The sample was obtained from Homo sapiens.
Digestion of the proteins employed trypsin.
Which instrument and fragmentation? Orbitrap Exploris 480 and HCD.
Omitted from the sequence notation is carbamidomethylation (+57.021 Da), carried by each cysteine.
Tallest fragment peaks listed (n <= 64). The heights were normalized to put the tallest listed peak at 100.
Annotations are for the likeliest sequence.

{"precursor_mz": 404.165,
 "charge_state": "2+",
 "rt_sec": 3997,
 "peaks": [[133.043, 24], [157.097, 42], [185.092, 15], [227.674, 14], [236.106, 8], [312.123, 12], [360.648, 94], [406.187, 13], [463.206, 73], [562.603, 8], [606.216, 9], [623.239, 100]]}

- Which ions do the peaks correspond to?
  y3 +ACR (406.187) | y4 +G (463.206) | y5 +C (623.239) | y5^2+ (312.123) | y6^2+ +P (360.648) | b2 +SP (185.092) | y5-17 (606.216) | a2 (157.097) | C(cam) immonium (133.043)

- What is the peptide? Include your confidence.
  SPCGACR, probability 0.99

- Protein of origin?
  Cytidine deaminase (CDA, P32320), residues 97 to 103.

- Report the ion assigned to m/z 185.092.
  The ion b2 gives the peak at m/z 185.092; it corresponds to the first 2 residues (SP), charge 1+.